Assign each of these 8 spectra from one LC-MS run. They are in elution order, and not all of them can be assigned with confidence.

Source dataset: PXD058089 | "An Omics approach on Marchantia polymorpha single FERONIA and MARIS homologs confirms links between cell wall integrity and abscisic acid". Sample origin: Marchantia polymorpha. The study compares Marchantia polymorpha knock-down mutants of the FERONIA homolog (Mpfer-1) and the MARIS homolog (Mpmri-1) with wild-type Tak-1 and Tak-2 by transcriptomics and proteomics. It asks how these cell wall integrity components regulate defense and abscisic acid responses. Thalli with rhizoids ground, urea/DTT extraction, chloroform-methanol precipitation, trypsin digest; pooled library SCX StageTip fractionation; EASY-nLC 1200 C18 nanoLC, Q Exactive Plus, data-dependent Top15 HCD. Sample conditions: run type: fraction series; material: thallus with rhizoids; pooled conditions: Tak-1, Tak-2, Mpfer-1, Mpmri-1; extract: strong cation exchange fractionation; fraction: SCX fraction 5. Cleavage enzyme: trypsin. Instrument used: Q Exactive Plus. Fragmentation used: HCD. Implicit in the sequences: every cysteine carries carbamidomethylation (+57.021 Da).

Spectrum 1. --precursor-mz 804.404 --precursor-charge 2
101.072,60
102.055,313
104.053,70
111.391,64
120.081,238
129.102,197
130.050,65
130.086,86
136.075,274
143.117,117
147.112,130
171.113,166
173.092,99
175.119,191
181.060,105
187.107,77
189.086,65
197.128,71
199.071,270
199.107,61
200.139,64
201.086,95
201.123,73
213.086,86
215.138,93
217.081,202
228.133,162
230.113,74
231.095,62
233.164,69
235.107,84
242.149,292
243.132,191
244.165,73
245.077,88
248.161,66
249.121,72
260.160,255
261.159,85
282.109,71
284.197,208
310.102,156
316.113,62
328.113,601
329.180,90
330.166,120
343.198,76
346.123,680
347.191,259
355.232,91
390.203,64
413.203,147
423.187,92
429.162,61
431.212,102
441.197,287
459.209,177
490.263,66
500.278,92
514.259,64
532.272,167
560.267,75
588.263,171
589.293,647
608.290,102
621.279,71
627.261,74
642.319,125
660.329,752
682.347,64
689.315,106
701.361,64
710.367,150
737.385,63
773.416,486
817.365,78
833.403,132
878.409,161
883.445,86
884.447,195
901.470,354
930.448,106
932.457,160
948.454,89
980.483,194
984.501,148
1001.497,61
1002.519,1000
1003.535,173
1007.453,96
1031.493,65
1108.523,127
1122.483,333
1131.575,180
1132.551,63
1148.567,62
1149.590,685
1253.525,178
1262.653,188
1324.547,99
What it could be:
1. ESELFTQLAGGQSP[+15.9949]K - 40%
2. other - 60%
Identified fragments:
y1: 147.112
y2: 260.160
y3: 347.191
y5: 532.272
y6: 589.293
y7: 660.329
y8: 773.416
y9: 901.470
y10: 1002.519
y11: 1149.590
b2: 217.081
b3: 346.123
b4: 459.209
y1-H2O: 129.102
y1-NH3: 130.086
y2-H2O: 242.149
y2-NH3: 243.132
y3-H2O: 329.180
y3-NH3: 330.166
y5-H2O: 514.259
y7-H2O: 642.319
y9-NH3: 884.447
y10-H2O: 984.501
y11-H2O: 1131.575
y11-NH3: 1132.551
b2-H2O: 199.071
b3-H2O: 328.113
b4-H2O: 441.197
b5-H2O: 588.263
b6-H2O: 689.315
b7-H2O: 817.365
b8-H2O: 930.448
b9-H2O: 1001.497
a1: 102.055
a2: 189.086
a4: 431.212
internal-SP[+15.9949]-CO: 173.092
internal-SP[+15.9949]: 201.086
internal-TQ: 230.113
internal-LF-CO: 233.164
internal-FT: 249.121
internal-LF: 261.159
internal-TQL: 343.198
internal-ELF: 390.203
internal-LFTQ: 490.263
immonium Q: 101.072
immonium F: 120.081

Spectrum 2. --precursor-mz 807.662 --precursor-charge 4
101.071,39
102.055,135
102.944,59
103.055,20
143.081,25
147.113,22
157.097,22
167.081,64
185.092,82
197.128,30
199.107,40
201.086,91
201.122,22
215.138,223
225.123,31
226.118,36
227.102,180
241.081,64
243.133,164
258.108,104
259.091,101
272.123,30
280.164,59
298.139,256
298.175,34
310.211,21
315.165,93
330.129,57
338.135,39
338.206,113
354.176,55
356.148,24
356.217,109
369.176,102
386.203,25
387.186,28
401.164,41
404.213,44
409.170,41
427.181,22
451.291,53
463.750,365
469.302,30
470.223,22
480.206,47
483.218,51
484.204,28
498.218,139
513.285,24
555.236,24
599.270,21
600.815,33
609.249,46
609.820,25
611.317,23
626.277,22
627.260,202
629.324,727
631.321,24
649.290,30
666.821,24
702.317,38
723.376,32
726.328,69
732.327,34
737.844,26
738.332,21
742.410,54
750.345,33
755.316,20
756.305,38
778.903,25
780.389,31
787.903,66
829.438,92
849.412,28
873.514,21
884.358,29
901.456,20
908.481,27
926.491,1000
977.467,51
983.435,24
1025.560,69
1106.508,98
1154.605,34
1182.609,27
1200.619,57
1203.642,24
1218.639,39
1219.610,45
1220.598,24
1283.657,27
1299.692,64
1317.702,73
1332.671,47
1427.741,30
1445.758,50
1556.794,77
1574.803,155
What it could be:
1. EIILPAHVEDTVQEPEAAEEVPSIPQQEK at M+2 - 99%
Modifications: none
Monoisotopic mass: 3224.6089 Da
Bond coverage: 17 of 28
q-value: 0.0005
Protein match: Uncharacterized protein (AXG93_2381s1380, A0A176VQ56)
Identified fragments:
y1: 147.113
y3: 404.213
y5: 629.324
y5++: 315.165
y6: 742.410
y7: 829.438
y8: 926.491
y8++: 463.750
y9: 1025.560
y9++: 513.285
y10: 1154.605
y11: 1283.657
b2: 243.133
b3: 356.217
b4: 469.302
b8: 873.514
b11: 1218.639
b11++: 609.820
b12: 1317.702
b13: 1445.758
b13++: 723.376
b14: 1574.803
b14++: 787.903
y3-H2O: 386.203
y3-NH3: 387.186
y5-H2O: 611.317
y8-H2O: 908.481
b2-H2O: 225.123
b3-H2O: 338.206
b4-H2O: 451.291
b11-H2O: 1200.619
b11-H2O++: 600.815
b12-H2O: 1299.692
b13-H2O: 1427.741
b14-H2O: 1556.794
b14-H2O++: 778.903
a1: 102.055
a2: 215.138
internal-AA: 143.081
internal-PS-CO: 157.097
internal-PS-H2O: 167.081
internal-PS: 185.092
internal-VP: 197.128
internal-EP-CO: 199.107
internal-EA: 201.086
internal-TV: 201.122
internal-PQ: 226.118
internal-EP: 227.102
internal-EE-H2O: 241.081
internal-QE: 258.108
internal-EE: 259.091
internal-EAA: 272.123
internal-PSI-H2O: 280.164
internal-PEA: 298.139
internal-PSI: 298.175
internal-AEE: 330.129
internal-PQQ: 354.176
internal-PEAA: 369.176
internal-EAAE: 401.164
internal-EPEA: 427.181
internal-PQQE: 483.218
internal-QEPE: 484.204
internal-PEAAE: 498.218
internal-PEAAEE: 627.260
internal-PAHVED: 649.290
immonium Q: 101.071

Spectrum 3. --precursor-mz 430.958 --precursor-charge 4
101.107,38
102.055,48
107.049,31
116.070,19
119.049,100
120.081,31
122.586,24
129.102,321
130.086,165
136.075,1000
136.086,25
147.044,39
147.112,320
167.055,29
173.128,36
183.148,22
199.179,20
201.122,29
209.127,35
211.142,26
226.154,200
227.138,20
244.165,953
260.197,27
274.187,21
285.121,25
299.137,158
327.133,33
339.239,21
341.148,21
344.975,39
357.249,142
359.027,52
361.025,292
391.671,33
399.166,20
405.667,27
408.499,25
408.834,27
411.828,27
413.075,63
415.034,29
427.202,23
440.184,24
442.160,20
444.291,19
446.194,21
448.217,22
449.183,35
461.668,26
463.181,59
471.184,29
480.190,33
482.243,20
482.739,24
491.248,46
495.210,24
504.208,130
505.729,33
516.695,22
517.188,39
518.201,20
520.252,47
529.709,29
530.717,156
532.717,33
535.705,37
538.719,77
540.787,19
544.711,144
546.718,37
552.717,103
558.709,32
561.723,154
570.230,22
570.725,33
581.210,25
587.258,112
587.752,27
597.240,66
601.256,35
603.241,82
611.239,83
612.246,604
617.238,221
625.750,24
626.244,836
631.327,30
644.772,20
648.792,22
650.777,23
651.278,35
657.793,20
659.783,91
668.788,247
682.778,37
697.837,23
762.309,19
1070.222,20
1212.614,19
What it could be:
1. YYDQAVSGISEIIPK with a calcium ion in place of two protons (+37.947 Da); the site is not settled - 90%
Protein match: Uncharacterized protein (AXG93_2294s1090, A0A176WFB3)
Identified fragments:
y1: 147.112
y2: 244.165
y2++: 122.586
y3: 357.249
y9++: 491.248
y10++: 540.787
y13++: 697.837
b2: 327.133
b3: 442.160
y1-H2O: 129.102
y1-NH3: 130.086
y2-H2O: 226.154
y2-NH3: 227.138
y3-H2O: 339.239
y9-H2O++: 482.243
y9-NH3++: 482.739
y12-H2O++: 631.327
a2: 299.137
immonium K: 101.107
immonium Y: 136.075

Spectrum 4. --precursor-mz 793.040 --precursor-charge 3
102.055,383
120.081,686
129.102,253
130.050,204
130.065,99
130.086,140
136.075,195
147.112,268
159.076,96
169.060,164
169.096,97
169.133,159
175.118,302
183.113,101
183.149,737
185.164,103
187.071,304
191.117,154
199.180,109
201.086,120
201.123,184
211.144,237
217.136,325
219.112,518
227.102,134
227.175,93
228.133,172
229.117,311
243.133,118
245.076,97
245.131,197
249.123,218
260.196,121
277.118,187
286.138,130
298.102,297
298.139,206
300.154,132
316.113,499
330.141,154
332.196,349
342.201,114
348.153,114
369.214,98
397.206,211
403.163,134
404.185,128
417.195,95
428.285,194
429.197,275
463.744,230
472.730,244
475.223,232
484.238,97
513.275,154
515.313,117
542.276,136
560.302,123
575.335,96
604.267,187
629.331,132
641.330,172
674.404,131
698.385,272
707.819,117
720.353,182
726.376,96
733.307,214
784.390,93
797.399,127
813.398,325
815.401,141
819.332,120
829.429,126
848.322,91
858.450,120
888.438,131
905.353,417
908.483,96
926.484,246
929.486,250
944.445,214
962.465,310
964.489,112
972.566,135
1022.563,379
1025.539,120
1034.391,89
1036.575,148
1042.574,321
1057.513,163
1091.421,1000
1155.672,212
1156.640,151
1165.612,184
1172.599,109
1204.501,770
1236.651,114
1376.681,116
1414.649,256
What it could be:
1. FAILDGPTM[+15.9949]PIIGEGDEEANDR at M+1 - 90%
2. FAILDGP[+15.9949]TMPIIGEGDEEANDR at M+1 - 5%
These differ only in where the modification sits.
Modifications: oxidation on M9
Monoisotopic mass: 2375.0951 Da
Bond coverage: 14 of 21
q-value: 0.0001
Identified fragments under the best match:
y1: 175.118
y3: 404.185
y4: 475.223
y5: 604.267
y6: 733.307
y7: 848.322
y8: 905.353
y9: 1034.391
y10: 1091.421
y11: 1204.501
y13: 1414.649
y13++: 707.819
b2: 219.112
b3: 332.196
b5: 560.302
b9: 962.465
b11: 1172.599
b9-H2O: 944.445
a2: 191.117
internal-LDG: 286.138
internal-IGE: 300.154
internal-ILD: 342.201
internal-GPTM[+15.9949]: 403.163
immonium E: 102.055
immonium F: 120.081

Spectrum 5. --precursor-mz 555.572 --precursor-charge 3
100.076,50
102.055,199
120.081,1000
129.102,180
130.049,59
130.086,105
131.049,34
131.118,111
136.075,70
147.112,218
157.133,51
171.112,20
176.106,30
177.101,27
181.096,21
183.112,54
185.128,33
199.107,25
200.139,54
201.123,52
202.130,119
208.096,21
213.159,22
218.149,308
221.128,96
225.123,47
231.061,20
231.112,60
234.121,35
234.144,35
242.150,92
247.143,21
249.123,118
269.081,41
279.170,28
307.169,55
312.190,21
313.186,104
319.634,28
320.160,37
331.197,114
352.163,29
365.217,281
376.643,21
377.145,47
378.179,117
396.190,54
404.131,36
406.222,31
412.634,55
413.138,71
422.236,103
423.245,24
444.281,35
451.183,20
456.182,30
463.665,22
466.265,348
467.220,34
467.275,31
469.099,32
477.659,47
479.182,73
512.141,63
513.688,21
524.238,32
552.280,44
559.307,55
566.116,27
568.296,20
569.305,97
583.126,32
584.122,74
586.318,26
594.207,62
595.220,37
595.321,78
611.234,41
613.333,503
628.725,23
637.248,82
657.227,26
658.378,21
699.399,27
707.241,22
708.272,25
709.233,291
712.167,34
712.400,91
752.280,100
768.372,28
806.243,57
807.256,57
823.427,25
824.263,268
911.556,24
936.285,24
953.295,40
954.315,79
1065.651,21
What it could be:
1. LQALDDDEVFTFAK + an iron(III) ion in place of three protons (+52.911 Da) (site open) - 90%
Protein match: pyridoxal 5'-phosphate synthase (glutamine hydrolyzing) (AXG93_2590s1040, A0A176VQC0)
Identified fragments:
y1: 147.112
y2: 218.149
y3: 365.217
y3++: 183.112
y4: 466.265
y5: 613.333
y5++: 307.169
y6: 712.400
b2: 242.150
b3: 313.186
b5: 594.207
b6: 709.233
b7: 824.263
b8: 953.295
y1-H2O: 129.102
y1-NH3: 130.086
y2-H2O: 200.139
y2-NH3: 201.123
y5-H2O: 595.321
y7-H2O: 823.427
b2-NH3: 225.123
b7-H2O: 806.243
b8-NH3: 936.285
internal-AL-CO: 157.133
internal-AL: 185.128
internal-FT-CO: 221.128
internal-DD: 231.061
internal-FT-H2O: 231.112
internal-VF: 247.143
internal-FT: 249.123
internal-TFA: 320.160
internal-FTF-H2O: 378.179
internal-FTF: 396.190
immonium E: 102.055
immonium F: 120.081

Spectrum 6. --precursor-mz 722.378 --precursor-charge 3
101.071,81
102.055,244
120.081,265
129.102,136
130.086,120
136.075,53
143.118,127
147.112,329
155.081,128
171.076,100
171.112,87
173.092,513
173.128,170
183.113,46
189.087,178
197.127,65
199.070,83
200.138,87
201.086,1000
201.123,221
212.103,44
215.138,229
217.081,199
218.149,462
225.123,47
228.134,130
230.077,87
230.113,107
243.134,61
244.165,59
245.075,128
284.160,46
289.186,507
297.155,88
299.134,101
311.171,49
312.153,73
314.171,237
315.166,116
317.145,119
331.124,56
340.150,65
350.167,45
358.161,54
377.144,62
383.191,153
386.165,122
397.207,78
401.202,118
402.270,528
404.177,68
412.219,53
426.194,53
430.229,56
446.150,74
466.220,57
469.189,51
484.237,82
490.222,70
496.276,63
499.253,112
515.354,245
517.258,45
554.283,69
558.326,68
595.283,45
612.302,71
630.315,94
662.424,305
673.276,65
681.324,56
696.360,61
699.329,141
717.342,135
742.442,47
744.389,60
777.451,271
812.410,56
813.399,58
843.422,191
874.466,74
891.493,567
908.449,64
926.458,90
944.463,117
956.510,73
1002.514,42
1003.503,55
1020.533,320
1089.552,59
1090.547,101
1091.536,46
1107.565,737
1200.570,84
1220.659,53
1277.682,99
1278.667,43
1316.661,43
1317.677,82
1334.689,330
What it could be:
1. AEISTQSIGGLSENDFILAAK at M+1 - 99%
Modifications: none
Monoisotopic mass: 2163.1059 Da
Bond coverage: 18 of 20
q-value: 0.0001
Protein match: 4a-hydroxytetrahydrobiopterin dehydratase (AXG93_2415s1570, A0A176VWP9)
Identified fragments:
y1: 147.112
y2: 218.149
y3: 289.186
y4: 402.270
y5: 515.354
y6: 662.424
y7: 777.451
y8: 891.493
y9: 1020.533
y10: 1107.565
y10++: 554.283
y11: 1220.659
y12: 1277.682
y13: 1334.689
b2: 201.086
b3: 314.171
b4: 401.202
b6: 630.315
b7: 717.342
b10: 944.463
y1-H2O: 129.102
y1-NH3: 130.086
y2-H2O: 200.138
y2-NH3: 201.123
y8-NH3: 874.466
y9-H2O: 1002.514
y9-NH3: 1003.503
y10-H2O: 1089.552
y10-NH3: 1090.547
y13-NH3: 1317.677
b4-H2O: 383.191
b5-H2O: 484.237
b6-H2O: 612.302
b7-H2O: 699.329
b8-H2O: 812.410
b8-NH3: 813.399
b10-H2O: 926.458
a2: 173.092
internal-IG-CO: 143.118
internal-ST-H2O: 171.076
internal-IG: 171.112
internal-ST: 189.087
internal-SE-H2O: 199.070
internal-TQ-H2O: 212.103
internal-EI-CO: 215.138
internal-SE: 217.081
internal-EI-H2O: 225.123
internal-IGG: 228.134
internal-ND: 230.077
internal-TQ: 230.113
internal-EI: 243.134
internal-STQ-H2O: 299.134
internal-SIGG: 315.166
internal-STQ: 317.145
internal-SEN: 331.124
internal-NDF: 377.144
internal-STQS: 404.177
internal-ISTQ: 430.229
internal-SEND: 446.150
immonium Q: 101.071
immonium E: 102.055
immonium F: 120.081

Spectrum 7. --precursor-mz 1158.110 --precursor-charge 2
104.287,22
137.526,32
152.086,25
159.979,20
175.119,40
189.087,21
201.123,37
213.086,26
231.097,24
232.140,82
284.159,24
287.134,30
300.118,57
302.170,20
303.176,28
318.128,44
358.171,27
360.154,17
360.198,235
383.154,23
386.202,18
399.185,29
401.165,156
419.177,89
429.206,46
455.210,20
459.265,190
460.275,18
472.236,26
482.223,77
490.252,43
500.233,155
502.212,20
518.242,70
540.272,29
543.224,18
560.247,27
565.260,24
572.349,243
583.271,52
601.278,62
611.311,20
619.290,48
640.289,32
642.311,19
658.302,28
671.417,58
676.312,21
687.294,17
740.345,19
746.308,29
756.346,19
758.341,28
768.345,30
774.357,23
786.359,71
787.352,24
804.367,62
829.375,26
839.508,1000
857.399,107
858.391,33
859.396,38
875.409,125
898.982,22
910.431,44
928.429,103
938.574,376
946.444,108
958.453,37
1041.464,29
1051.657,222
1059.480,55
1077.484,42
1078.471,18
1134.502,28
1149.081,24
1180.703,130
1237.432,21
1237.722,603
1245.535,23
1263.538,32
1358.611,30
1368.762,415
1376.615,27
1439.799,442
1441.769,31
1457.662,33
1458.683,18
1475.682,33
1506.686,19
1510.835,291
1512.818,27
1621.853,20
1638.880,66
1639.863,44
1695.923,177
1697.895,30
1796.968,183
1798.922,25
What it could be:
1. TSETVTGQAAMGEIVPAVIVGAGR at M+1 - 99%
Modifications: none
Monoisotopic mass: 2313.1998 Da
Bond coverage: 21 of 23
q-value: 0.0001
Protein match: Uncharacterized protein (Mp_6g14820, A0AAF6BS44)
Identified fragments:
y1: 175.119
y2: 232.140
y3: 303.176
y4: 360.198
y5: 459.265
y6: 572.349
y7: 671.417
y9: 839.508
y10: 938.574
y11: 1051.657
y12: 1180.703
y13: 1237.722
y14: 1368.762
y15: 1439.799
y16: 1510.835
y17: 1638.880
y18: 1695.923
y19: 1796.968
y19++: 898.982
b2: 189.087
b3: 318.128
b4: 419.177
b5: 518.242
b6: 619.290
b7: 676.312
b8: 804.367
b9: 875.409
b10: 946.444
b11: 1077.484
b12: 1134.502
b13: 1263.538
b14: 1376.615
b15: 1475.682
y17-NH3: 1621.853
b3-H2O: 300.118
b4-H2O: 401.165
b5-H2O: 500.233
b6-H2O: 601.278
b7-H2O: 658.302
b8-H2O: 786.359
b8-NH3: 787.352
b9-H2O: 857.399
b9-NH3: 858.391
b10-H2O: 928.429
b11-H2O: 1059.480
b13-H2O: 1245.535
b14-H2O: 1358.611
b15-NH3: 1458.683
a5: 490.252
parent-NH3++: 1149.081
internal-TV: 201.123
internal-ET-H2O: 213.086
internal-ET: 231.097
internal-TVT-H2O: 284.159
internal-TGQ: 287.134
internal-TVT: 302.170
internal-TGQA: 358.171
internal-VTGQ: 386.202
b9-NH3 13C: 859.396

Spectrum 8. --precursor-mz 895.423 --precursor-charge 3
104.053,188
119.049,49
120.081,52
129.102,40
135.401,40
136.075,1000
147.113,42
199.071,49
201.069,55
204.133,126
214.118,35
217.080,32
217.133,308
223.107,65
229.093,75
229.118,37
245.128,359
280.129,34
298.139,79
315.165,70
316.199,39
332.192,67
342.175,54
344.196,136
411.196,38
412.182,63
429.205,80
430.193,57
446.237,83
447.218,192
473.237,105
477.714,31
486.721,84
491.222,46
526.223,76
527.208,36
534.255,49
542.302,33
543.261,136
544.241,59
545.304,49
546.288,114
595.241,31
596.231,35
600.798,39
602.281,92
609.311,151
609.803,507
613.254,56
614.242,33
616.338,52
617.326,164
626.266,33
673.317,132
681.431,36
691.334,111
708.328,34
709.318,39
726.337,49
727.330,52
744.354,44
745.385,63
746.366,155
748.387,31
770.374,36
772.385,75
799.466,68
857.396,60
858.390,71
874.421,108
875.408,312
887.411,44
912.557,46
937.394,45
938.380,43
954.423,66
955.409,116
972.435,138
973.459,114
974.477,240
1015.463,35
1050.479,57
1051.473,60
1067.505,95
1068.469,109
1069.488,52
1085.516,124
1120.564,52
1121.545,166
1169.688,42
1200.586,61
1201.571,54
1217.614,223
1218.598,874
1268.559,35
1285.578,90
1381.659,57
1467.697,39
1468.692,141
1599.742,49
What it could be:
1. ESVNNSLNNLMSYPFVEEAVN[+0.9840]QGK - 95%
Modifications: deamidation on N21
Monoisotopic mass: 2683.2436 Da
Bond coverage: 19 of 23
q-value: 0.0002
Identified fragments:
y1: 147.113
y2: 204.133
y3: 332.192
y4: 447.218
y5: 546.288
y6: 617.326
y7: 746.366
y8: 875.408
y9: 974.477
y10: 1121.545
y11: 1218.598
y11++: 609.803
y12: 1381.659
y12++: 691.334
y13: 1468.692
y14: 1599.742
b2: 217.080
b4: 430.193
b7: 744.354
b8: 858.390
b9: 972.435
b10: 1085.516
y1-H2O: 129.102
y3-NH3: 315.165
y8-H2O: 857.396
y8-H2O++: 429.205
y11-H2O: 1200.586
y11-NH3: 1201.571
y11-H2O++: 600.798
b2-H2O: 199.071
b3-H2O: 298.139
b4-H2O: 412.182
b5-H2O: 526.223
b5-NH3: 527.208
b6-H2O: 613.254
b6-NH3: 614.242
b7-H2O: 726.337
b7-NH3: 727.330
b9-H2O: 954.423
b9-NH3: 955.409
b10-H2O: 1067.505
b12-H2O: 1285.578
internal-VN: 214.118
internal-PF-CO: 217.133
internal-NN: 229.093
internal-VE: 229.118
internal-PF: 245.128
internal-LNN: 342.175
internal-PFV: 344.196
internal-PFVE: 473.237
internal-PFVEE: 602.281
internal-PFVEEA: 673.317
immonium M: 104.053
immonium F: 120.081
immonium Y: 136.075